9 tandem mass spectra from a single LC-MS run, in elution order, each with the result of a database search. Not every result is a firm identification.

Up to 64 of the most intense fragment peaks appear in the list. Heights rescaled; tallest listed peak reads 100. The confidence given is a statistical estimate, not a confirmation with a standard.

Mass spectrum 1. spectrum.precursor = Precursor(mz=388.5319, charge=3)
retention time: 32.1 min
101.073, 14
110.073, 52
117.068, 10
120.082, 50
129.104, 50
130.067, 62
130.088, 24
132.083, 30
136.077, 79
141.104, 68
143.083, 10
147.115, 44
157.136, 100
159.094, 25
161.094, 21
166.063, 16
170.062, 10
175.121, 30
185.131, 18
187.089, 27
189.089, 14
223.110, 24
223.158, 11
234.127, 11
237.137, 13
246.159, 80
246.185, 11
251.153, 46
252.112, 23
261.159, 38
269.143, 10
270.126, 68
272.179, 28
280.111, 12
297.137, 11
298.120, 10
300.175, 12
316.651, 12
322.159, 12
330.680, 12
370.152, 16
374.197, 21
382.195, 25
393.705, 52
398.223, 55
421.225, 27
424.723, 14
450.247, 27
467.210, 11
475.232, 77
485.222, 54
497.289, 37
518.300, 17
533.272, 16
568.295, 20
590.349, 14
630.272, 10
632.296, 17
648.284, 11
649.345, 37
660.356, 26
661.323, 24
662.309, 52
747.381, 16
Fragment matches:
immonium Y: 136.077
y3: 398.223
b4-H2O: 485.222
immonium H: 110.073
y1-H2O: 129.104
y1: 147.115
y2: 261.159
y4: 497.289
y5: 660.356
immonium W: 159.094
prec-H2O³⁺: 382.195
y1-NH3: 130.088
y6²⁺: 374.197
y6: 747.381
a1: 101.073
y7²⁺: 424.723
y5²⁺: 330.680
b5-H2O: 648.284
b2-H2O: 297.137
b2-NH3: 298.120
Likeliest peptide: QWTSYVHNK selected as M+1
Match probability: 99%
Modified residues: none

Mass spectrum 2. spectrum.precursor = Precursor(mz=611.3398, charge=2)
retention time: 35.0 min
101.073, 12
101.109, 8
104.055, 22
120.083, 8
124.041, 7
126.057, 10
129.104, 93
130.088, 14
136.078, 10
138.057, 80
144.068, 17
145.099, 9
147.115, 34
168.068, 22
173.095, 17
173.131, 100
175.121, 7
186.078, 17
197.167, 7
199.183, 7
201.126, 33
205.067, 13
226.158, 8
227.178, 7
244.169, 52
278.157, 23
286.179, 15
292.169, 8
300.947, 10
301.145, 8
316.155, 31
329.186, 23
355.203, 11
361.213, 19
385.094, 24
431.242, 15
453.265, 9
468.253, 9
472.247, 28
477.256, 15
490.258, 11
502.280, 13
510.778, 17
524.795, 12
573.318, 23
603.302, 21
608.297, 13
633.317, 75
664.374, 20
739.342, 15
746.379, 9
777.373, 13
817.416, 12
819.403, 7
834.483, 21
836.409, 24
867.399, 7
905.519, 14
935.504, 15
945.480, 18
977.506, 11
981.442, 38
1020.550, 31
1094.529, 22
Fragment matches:
a2: 173.131
y1-H2O: 129.104
y2: 244.169
y1: 147.115
b2: 201.126
b3: 316.155
y9: 1020.550
y7: 834.483
y5: 664.374
y9²⁺: 510.778
y1-NH3: 130.088
y8: 905.519
y3-H2O: 355.203
b9: 977.506
immonium Y: 136.078
y8²⁺: 453.265
y2-H2O: 226.158
immonium K: 101.109
Likeliest peptide: SLDAGIYKEPK selected as M+1
Match probability: 99%
Modified residues: none

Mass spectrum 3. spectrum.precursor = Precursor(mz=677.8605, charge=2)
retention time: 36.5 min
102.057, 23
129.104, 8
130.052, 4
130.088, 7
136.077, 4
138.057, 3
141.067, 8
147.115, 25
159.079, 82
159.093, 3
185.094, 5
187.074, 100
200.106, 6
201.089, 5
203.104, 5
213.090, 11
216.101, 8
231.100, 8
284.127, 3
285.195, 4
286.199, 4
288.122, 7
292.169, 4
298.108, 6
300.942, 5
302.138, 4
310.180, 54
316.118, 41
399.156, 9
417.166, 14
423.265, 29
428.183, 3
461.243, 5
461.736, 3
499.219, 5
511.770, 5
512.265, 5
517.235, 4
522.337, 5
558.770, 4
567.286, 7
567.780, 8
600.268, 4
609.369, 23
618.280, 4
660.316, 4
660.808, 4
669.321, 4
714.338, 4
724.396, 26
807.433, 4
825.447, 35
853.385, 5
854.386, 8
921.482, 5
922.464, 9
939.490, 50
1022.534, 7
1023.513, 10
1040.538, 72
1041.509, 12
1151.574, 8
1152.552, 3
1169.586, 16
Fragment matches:
y10: 1040.538
y2: 310.180
y9: 939.490
y3: 423.265
y1: 147.115
immonium E: 102.057
y10-NH3: 1023.513
y9-NH3: 922.464
y1-H2O: 129.104
y10-H2O: 1022.534
y1-NH3: 130.088
y10-H2O²⁺: 511.770
y9-H2O²⁺: 461.243
y9-H2O: 921.482
y4: 522.337
y10-NH3²⁺: 512.265
internal-EAT: 302.138
immonium Y: 136.077
y2-H2O: 292.169
internal-EAT-H2O: 284.127
y9-NH3²⁺: 461.736
Likeliest peptide: IEATSEGSGVIYK selected as M+1
Match probability: 55%
Also possible: IETASEGSGVIYK selected as M+1 (20%); anything else (25%)

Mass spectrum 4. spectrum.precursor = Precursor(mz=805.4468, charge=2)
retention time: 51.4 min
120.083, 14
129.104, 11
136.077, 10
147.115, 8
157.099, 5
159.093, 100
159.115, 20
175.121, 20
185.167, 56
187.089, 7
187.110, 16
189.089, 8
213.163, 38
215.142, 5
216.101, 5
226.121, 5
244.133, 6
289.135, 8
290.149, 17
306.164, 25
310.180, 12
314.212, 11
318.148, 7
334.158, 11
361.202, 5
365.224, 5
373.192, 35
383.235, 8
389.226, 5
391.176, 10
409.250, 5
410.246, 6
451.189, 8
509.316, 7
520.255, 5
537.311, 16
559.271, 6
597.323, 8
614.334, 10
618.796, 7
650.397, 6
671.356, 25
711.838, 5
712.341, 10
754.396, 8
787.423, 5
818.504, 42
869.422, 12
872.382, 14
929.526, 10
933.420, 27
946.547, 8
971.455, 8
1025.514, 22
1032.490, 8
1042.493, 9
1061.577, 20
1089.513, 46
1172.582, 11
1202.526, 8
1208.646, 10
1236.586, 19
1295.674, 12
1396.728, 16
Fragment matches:
a2: 185.167
b2: 213.163
y10: 1061.577
y13: 1396.728
y5: 537.311
immonium F: 120.083
y12: 1295.674
y2: 310.180
y1-H2O: 129.104
b3: 314.212
y11: 1208.646
immonium Y: 136.077
y9-NH3: 929.526
b4-H2O: 383.235
internal-TSFD: 451.189
y9: 946.547
y1: 147.115
internal-PALGAV: 509.316
y6: 650.397
internal-QPAL: 410.246
y3: 409.250
Likeliest peptide: VITSFDQPALGAVYK selected as M+1
Match probability: 99%
Modified residues: none

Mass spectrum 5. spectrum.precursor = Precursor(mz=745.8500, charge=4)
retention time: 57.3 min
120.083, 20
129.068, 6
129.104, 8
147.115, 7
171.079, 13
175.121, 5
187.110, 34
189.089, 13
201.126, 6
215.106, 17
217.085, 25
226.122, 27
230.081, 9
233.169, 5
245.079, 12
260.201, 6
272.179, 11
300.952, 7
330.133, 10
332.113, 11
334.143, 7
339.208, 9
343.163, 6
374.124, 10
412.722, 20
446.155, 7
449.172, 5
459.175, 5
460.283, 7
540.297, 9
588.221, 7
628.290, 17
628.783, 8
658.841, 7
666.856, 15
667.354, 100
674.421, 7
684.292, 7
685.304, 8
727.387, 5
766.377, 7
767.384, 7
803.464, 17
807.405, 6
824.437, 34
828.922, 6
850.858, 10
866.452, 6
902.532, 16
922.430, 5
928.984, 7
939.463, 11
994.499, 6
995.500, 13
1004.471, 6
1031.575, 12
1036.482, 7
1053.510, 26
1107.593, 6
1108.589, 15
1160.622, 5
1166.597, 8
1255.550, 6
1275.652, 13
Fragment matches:
y7: 824.437
y9: 1053.510
b2: 217.085
y7²⁺: 412.722
immonium F: 120.083
a2: 189.089
y8: 939.463
b3: 332.113
b15²⁺: 850.858
y10: 1166.597
y1-H2O: 129.104
y9-NH3: 1036.482
b4: 446.155
b12²⁺: 684.292
y1: 147.115
internal-DFA: 334.143
y7-NH3: 807.405
internal-IND: 343.163
internal-DFAD: 449.172
y6: 727.387
Likeliest peptide: TDDNPMIHEAQDFADIINDPVENHTK selected as M+1
Match probability: 90%
Modified residues: none

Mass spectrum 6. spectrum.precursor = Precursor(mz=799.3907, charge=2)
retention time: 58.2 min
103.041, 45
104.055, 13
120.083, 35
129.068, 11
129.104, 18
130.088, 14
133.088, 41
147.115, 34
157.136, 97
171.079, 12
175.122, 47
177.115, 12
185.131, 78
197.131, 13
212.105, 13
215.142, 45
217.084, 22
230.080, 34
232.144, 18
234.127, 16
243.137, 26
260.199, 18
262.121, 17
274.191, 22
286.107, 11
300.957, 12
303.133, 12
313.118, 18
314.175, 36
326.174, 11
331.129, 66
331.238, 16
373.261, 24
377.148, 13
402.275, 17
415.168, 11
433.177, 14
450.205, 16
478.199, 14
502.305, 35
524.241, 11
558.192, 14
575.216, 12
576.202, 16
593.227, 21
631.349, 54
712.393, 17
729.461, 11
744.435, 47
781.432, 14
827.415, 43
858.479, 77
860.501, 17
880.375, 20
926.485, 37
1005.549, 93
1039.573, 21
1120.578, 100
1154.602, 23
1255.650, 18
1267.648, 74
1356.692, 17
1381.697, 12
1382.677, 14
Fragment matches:
y9: 1120.578
y8: 1005.549
y7: 858.479
y10: 1267.648
b3: 331.129
y5: 631.349
y1: 175.122
y6: 744.435
internal-LE-CO: 215.142
y4: 502.305
immonium F: 120.083
internal-N[Deamidated]N: 230.080
internal-LE: 243.137
y3: 373.261
b2: 217.084
y2: 274.191
b5: 593.227
b3-H2O: 313.118
internal-NF: 262.121
a4: 450.205
internal-NF-CO: 234.127
b5-NH3: 576.202
b4: 478.199
internal-N[Deamidated]NF: 377.148
y11: 1381.697
a3: 303.133
b5-H2O: 575.216
Likeliest peptide: TN[Deamidated]NFDFNLEEVVR
Match probability: 90%
Also possible: TNN[Deamidated]FDFNLEEVVR (5%)
Modified residues: deamidation on N2

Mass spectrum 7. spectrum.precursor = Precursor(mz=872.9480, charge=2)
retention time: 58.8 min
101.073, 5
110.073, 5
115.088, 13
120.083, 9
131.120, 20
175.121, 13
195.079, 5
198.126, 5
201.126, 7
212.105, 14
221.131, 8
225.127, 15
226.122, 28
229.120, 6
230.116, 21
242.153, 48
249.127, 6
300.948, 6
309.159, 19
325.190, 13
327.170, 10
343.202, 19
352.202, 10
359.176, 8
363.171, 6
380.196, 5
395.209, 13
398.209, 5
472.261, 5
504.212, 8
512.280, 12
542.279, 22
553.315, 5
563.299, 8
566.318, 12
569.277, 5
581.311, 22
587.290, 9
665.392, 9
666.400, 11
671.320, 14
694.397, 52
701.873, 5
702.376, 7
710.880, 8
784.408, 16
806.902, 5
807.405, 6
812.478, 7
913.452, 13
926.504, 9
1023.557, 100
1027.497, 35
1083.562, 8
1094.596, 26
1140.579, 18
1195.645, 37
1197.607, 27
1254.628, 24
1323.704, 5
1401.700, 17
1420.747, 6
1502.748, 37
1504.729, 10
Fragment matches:
b2: 242.153
y12: 1502.748
y8: 1027.497
y10: 1254.628
y4: 542.279
b3: 343.202
y9: 1140.579
y11: 1401.700
y6: 784.408
b2-NH3: 225.127
y5: 671.320
y7: 913.452
y1: 175.121
y3: 395.209
b3-H2O: 325.190
b5-NH3: 587.290
immonium F: 120.083
y13-H2O²⁺+i: 807.405
internal-TFN: 363.171
immonium Q: 101.073
y13-H2O²⁺: 806.902
b4-H2O: 472.261
Likeliest peptide: IQTFNLNELEFGYR selected as M+1
Match probability: 99%
Modified residues: none

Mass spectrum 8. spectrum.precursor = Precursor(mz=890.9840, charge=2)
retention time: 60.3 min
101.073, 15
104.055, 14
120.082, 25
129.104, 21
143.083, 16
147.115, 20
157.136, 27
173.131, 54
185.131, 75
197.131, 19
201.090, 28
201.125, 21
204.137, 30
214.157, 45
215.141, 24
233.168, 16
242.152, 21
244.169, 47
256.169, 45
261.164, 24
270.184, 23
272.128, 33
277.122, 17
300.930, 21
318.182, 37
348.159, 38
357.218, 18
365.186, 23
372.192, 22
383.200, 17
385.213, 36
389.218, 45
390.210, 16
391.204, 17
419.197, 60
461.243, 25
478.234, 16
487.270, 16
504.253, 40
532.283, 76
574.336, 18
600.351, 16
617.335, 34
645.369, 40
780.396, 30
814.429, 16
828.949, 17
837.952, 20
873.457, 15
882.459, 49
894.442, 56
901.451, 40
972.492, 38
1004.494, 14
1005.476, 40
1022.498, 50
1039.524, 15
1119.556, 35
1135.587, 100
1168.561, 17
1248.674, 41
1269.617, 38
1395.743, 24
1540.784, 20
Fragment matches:
y10: 1135.587
b5: 532.283
b2: 185.131
internal-AAEF: 419.197
y8: 894.442
y9: 1022.498
internal-LQ-CO: 214.157
b3: 256.169
y4: 389.218
y11: 1248.674
y9-NH3: 1005.476
b6: 645.369
internal-AEF: 348.159
y3: 318.182
b4: 385.213
y6: 617.335
internal-AAE: 272.128
y2: 204.137
y7: 780.396
internal-AE: 201.090
a2: 157.136
internal-AEFI: 461.243
immonium F: 120.082
internal-FI: 261.164
y12: 1395.743
y4-NH3: 372.192
y1-H2O: 129.104
internal-LQ: 242.152
y1: 147.115
a4: 357.218
internal-NYL: 391.204
internal-EF: 277.122
internal-AA: 143.083
internal-EFI: 390.210
internal-FI-CO: 233.168
immonium Q: 101.073
y9-H2O: 1004.494
Likeliest peptide: IAAEFILQNYLDANGK selected as M+1
Match probability: 99%
Modified residues: none

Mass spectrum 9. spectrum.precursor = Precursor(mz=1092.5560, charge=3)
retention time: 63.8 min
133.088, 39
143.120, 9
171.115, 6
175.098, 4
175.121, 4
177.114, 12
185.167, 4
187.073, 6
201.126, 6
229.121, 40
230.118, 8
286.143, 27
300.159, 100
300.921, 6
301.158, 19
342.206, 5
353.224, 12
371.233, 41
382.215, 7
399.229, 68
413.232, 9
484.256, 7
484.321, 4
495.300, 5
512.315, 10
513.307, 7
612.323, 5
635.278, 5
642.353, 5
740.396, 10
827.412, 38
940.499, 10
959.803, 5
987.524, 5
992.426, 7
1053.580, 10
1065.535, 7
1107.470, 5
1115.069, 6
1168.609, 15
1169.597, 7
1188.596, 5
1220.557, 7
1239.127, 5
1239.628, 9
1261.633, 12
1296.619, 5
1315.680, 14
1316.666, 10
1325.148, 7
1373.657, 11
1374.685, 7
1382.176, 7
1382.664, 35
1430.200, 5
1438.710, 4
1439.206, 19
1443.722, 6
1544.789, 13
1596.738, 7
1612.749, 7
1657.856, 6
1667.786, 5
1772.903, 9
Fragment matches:
b3: 300.159
b4: 399.229
a4: 371.233
b2: 229.121
y7: 827.412
y24²⁺: 1382.664
internal-DAV: 286.143
y25²⁺: 1439.206
y10: 1168.609
y11: 1315.680
y13: 1544.789
y24-H2O²⁺: 1373.657
y9: 1053.580
b5: 512.315
y8: 940.499
y21²⁺+i: 1239.628
y15: 1772.903
internal-AV-CO: 143.120
internal-TQ: 230.118
y4: 484.256
y23²⁺: 1325.148
y18²⁺: 1065.535
y14: 1657.856
internal-AV: 171.115
internal-DA: 187.073
y19²⁺: 1115.069
a2: 201.126
y21²⁺: 1239.127
y5: 612.323
y20²⁺: 1188.596
internal-IDL: 342.206
y25-H2O²⁺: 1430.200
a5: 484.321
Likeliest peptide: IDAVIN[Deamidated]GDTFVDEIDLTQFDLISQQAHEK
Match probability: 80%
Also possible: IDAVINGDTFVDEIDLTQFDLISQQAHEK selected as M+1 (10%)

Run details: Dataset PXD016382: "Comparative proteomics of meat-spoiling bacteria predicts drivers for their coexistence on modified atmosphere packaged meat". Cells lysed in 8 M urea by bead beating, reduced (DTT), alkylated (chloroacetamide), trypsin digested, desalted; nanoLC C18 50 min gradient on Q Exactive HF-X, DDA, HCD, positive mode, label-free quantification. The sample: material: bacterial cells; medium: meat simulation medium; time: exponential growth phase. Digestion of the proteins employed trypsin. Data were collected with HCD fragmentation on Q Exactive HF-X.